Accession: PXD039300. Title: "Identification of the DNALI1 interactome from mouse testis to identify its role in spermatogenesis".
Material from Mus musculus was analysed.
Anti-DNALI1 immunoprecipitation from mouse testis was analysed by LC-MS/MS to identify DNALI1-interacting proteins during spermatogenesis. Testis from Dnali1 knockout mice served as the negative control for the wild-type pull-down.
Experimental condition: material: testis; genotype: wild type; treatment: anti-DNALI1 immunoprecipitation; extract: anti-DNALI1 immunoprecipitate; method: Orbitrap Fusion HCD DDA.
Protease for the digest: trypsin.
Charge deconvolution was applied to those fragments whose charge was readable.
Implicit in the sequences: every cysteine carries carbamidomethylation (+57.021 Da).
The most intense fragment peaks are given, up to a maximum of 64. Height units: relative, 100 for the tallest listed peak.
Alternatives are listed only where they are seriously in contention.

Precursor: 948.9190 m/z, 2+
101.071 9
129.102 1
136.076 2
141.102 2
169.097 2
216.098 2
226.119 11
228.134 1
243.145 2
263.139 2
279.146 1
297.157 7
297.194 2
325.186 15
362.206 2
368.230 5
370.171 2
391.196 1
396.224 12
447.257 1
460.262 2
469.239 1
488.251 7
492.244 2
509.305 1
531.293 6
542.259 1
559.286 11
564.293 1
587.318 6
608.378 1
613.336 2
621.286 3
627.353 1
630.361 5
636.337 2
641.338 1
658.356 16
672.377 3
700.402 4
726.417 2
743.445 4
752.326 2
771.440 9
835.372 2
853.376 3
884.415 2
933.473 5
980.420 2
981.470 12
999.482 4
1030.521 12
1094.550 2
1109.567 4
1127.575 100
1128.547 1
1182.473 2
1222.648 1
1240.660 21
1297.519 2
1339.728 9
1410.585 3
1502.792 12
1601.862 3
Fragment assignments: nothing assigned
ID: unknown